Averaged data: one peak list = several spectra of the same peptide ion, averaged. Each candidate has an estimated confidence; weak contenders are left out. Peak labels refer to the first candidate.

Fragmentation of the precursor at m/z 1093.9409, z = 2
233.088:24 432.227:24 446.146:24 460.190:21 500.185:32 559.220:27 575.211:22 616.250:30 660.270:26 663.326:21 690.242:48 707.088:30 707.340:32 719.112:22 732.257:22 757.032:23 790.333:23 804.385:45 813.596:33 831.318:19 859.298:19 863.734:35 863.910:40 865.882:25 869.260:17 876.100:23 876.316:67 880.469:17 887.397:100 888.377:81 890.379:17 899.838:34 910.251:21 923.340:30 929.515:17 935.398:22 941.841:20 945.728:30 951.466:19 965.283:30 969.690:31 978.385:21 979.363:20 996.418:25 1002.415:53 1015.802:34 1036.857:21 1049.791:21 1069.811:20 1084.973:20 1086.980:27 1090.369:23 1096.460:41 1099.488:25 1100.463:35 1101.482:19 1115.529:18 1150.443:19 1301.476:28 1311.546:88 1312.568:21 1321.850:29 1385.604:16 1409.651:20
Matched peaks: {"y3": 432.227, "b5": 460.190, "b6": 575.211, "b7": 690.242, "y6": 790.333, "b9": 876.316, "y7": 887.397, "y17++": 978.385, "y8": 1002.415, "y9": 1099.488, "y11": 1311.546, "y11 13C": 1312.568}
Top candidate: GSSLDDDADPDPDPDQDWAR
Confidence: 99%
Explained intensity: 27%
Order taken from the database: G1-S3, L4-D5, A8-D9, P10-D11, D15-D17, W18-R20

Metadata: Species: Zea mays. The fragmentation method was CID.